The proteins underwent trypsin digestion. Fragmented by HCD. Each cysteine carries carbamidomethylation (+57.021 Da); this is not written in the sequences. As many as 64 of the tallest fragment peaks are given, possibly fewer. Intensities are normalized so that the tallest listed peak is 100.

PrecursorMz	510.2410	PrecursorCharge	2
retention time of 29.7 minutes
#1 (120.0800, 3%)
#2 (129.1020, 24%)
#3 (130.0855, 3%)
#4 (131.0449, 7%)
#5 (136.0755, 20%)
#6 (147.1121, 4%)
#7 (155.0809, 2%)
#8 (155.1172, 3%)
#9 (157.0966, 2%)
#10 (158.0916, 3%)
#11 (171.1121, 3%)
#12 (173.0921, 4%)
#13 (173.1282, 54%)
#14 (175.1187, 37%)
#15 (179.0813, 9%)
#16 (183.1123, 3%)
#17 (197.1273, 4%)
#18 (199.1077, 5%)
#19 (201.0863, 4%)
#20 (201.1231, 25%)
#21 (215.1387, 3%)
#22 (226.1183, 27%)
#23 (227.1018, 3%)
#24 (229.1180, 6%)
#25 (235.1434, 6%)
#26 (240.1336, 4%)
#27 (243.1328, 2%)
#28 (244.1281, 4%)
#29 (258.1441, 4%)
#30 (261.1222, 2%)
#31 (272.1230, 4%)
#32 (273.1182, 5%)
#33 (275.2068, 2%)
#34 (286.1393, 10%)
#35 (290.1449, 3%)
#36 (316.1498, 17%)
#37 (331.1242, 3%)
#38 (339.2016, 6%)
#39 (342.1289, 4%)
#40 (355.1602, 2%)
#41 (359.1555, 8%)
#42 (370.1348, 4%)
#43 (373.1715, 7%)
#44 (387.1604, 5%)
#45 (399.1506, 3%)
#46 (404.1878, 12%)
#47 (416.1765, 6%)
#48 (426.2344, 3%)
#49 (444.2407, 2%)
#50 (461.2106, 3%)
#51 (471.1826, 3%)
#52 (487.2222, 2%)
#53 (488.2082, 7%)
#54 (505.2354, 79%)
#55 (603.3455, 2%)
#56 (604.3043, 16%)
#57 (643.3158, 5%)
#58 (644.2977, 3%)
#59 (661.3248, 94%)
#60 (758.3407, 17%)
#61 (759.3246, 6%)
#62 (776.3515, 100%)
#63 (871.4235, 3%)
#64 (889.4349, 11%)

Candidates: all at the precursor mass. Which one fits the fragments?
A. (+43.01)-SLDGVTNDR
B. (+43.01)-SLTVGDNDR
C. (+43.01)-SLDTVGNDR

A fits best. For the b and y ions, the match counts are 12 for A, 8 for B and 10 for C.

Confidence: firm
Peak labels:
m/z 175.1187: y(1)
m/z 290.1449: y(2)
m/z 404.1878: y(3)
m/z 505.2354: y(4)
m/z 604.3043: y(5)
m/z 661.3248: y(6)
m/z 776.3515: y(7)
m/z 889.4349: y(8)
m/z 131.0449: b(1)
m/z 244.1281: b(2)
m/z 359.1555: b(3)
m/z 416.1765: b(4)
m/z 158.0916: y(1)-NH3
m/z 273.1182: y(2)-NH3
m/z 387.1604: y(3)-NH3
m/z 487.2222: y(4)-H2O
m/z 488.2082: y(4)-NH3
m/z 643.3158: y(6)-H2O
m/z 644.2977: y(6)-NH3
m/z 758.3407: y(7)-H2O
m/z 759.3246: y(7)-NH3
m/z 871.4235: y(8)-H2O
m/z 226.1183: b(2)-H2O
m/z 129.1020: internal GV-CO
m/z 157.0966: internal GV
m/z 173.1282: internal VT-CO
m/z 183.1123: internal VT-H2O
m/z 201.1231: internal VT
m/z 229.1180: internal LD
m/z 240.1336: internal GVT-H2O
m/z 258.1441: internal GVT
m/z 272.1230: internal DGV
m/z 286.1393: internal LDG
m/z 331.1242: internal TND
m/z 373.1715: internal DGVT